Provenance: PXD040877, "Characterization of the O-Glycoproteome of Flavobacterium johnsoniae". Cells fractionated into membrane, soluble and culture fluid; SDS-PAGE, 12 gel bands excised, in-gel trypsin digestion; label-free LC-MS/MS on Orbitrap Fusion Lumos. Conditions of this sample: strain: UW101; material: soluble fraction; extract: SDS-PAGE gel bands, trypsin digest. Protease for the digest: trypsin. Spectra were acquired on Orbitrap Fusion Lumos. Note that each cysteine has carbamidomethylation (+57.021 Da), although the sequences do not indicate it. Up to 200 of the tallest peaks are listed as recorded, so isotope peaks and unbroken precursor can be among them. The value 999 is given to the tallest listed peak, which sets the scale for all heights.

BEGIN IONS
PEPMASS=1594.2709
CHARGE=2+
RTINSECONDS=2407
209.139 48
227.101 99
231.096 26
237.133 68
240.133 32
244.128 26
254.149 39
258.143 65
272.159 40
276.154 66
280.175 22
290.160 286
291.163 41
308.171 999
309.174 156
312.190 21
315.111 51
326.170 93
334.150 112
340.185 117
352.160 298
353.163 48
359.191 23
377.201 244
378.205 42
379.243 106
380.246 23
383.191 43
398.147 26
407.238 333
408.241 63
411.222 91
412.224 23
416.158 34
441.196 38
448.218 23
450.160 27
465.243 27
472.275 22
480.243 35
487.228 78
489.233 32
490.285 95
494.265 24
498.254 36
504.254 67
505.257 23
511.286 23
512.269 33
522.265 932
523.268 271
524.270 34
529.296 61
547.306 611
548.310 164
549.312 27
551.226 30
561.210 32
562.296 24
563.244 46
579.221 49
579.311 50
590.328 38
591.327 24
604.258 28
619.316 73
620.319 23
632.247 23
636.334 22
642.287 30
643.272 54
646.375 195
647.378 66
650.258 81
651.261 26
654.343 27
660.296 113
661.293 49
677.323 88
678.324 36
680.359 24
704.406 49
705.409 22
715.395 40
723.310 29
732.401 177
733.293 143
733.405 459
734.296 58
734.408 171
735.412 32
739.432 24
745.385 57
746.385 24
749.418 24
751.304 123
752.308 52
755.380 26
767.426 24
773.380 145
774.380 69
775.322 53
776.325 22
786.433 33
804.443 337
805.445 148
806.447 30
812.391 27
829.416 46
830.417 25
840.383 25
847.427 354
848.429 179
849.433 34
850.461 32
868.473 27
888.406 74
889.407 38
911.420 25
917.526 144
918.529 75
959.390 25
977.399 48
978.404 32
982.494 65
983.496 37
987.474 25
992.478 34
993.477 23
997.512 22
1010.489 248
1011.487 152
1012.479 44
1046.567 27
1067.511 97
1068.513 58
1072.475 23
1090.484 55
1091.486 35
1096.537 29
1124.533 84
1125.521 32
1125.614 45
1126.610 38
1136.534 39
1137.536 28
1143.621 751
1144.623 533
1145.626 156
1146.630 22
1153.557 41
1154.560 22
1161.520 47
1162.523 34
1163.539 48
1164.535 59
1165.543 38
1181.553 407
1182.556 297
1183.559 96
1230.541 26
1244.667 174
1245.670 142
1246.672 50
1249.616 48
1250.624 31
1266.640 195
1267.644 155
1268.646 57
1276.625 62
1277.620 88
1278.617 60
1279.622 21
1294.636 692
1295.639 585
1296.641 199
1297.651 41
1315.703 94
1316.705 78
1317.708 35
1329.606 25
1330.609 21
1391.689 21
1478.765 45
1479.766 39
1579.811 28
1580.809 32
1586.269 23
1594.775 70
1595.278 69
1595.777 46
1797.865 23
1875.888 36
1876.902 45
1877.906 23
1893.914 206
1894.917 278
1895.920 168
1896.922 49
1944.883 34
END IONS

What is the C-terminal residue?
K, lysine.

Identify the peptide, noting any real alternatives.
  GLHVDPIDYGNIPGCTYATPEIASVGLTEK, 99%

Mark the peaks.
308.171 → b3
522.265 → b5
1143.621 → y11
1294.636 → b12
547.306 → y5
1295.639 → b12 13C
1144.623 → y11 13C
733.405 → y7
1181.553 → b11
847.427 → b8
804.443 → y8
407.238 → b4
352.160 → internal HVD
1182.556 → b11 13C
290.160 → b3-H2O
1894.917 → y18 13C
523.268 → b5 13C
1010.489 → b9
377.201 → y3
1893.914 → y18
1296.641 → b12 13C2
646.375 → y6
1266.640 → a12
848.429 → b8 13C
732.401 → b7
1244.667 → y12
734.408 → y7 13C
1895.920 → y18 13C2
548.310 → y5 13C
309.174 → b3 13C
1145.626 → y11 13C2
1267.644 → a12 13C
1011.487 → b9 13C
805.445 → y8 13C
917.526 → y9
1245.670 → y12 13C
340.185 → internal PEI
660.296 → internal PIDYGN
379.243 → a4
227.101 → internal PE
1067.511 → b10
1183.559 → b11 13C2
490.285 → y4
1315.703 → y13
326.170 → internal DPI
411.222 → internal PEIA
1277.620 → b12-NH3
650.258 → internal PGCTYA
1316.705 → y13 13C
918.529 → y9 13C
619.316 → b6
237.133 → internal HV
504.254 → b5-H2O
647.378 → y6 13C
276.154 → y2
258.143 → y2-H2O
982.494 → a9
408.241 → b4 13C
1276.625 → b12-H2O
529.296 → y5-H2O
1278.617 → b12-NH3 13C
1164.535 → b11-NH3
1068.513 → b10 13C
1268.646 → a12 13C2
315.111 → internal PGC
1246.672 → y12 13C2
704.406 → a7
1896.922 → y18 13C3
579.221 → internal PGCTY
661.293 → internal PIDYGN 13C
1163.539 → b11-H2O
209.139 → internal HV-CO
353.163 → internal HVD 13C
829.416 → b8-H2O
1876.902 → y18-NH3
1478.765 → y14
1125.614 → y11-H2O
378.205 → y3 13C
1297.651 → b12 13C3
1153.557 → a11
291.163 → b3-H2O 13C
272.159 → internal IAS
715.395 → y7-H2O
1479.766 → y14 13C
254.149 → internal IAS-H2O
441.196 → internal DPID
1165.543 → b11-NH3 13C
1126.610 → y11-H2O 13C
983.496 → a9 13C
498.254 → internal PEIAS
1317.708 → y13 13C2
524.270 → b5 13C2
416.158 → internal PGCT
992.478 → b9-H2O
849.433 → b8 13C2
786.433 → y8-H2O
489.233 → internal PIDY
735.412 → y7 13C2
1580.809 → y15 13C
806.447 → y8 13C2
1579.811 → y15
450.160 → internal DYGN
465.243 → internal LHVD
1046.567 → y10
549.312 → y5 13C2
231.096 → internal TE
244.128 → internal SVG
651.261 → internal PGCTYA 13C
830.417 → b8-H2O 13C
380.246 → a4 13C
412.224 → internal PEIA 13C
620.319 → b6 13C
448.218 → internal YGNI
993.477 → b9-H2O 13C
359.191 → y3-H2O
505.257 → b5-H2O 13C
1877.906 → y18-NH3 13C
1154.560 → a11 13C
1146.630 → y11 13C3
472.275 → y4-H2O
705.409 → a7 13C
280.175 → a3
1279.622 → b12-NH3 13C2
1391.689 → b13